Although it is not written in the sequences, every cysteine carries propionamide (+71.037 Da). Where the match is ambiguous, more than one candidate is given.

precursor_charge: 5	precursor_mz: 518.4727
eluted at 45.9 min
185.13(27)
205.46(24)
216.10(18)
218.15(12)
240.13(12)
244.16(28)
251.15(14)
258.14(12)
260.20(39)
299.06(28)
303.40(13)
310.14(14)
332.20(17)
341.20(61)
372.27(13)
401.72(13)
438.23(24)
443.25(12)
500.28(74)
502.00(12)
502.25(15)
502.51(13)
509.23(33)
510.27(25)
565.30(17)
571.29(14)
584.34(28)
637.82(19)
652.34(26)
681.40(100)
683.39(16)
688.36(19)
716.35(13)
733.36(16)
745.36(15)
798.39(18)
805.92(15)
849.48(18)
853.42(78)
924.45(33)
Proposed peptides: {"SGAILHSSPESASHQLHPAPPDKPK": "90%"}
Modified residues: none
Formula: C113H178N34O36
Calculated monoisotopic mass: 2587.3143 Da
Precursor error: +4.9 ppm
Explained intensity: 35%
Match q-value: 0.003
Order taken from the database: S1-A3, H6-Q15, L16-H17, P18-A19, P21-D22, P24-K25
Fragment assignments: 244.16 is y2 +PK; 372.27 is y3 +K; 584.34 is y5 +PD; 681.40 is y6 +P; 341.20 is y6(2+); 849.48 is y8 +PA; 716.35 is y20(3+); 216.10 is b3 +SGA; 745.36 is b15(2+); 332.20 is y6-18(2+); 310.14 is int(PPD); 438.23 is int(PPDK)

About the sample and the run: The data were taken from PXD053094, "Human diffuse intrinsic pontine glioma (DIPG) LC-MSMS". Sample organism: Homo sapiens. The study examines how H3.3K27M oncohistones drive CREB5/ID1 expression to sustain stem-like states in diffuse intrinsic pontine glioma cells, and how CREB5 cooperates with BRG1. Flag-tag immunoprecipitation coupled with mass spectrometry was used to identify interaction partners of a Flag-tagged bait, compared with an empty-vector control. Recorded for this sample: material: anti-Flag immunoprecipitate from whole-cell lysate; extract: Flag affinity pull-down, SDS-PAGE gel bands. Proteolysis: trypsin. Which instrument and fragmentation? Q Exactive HF and HCD.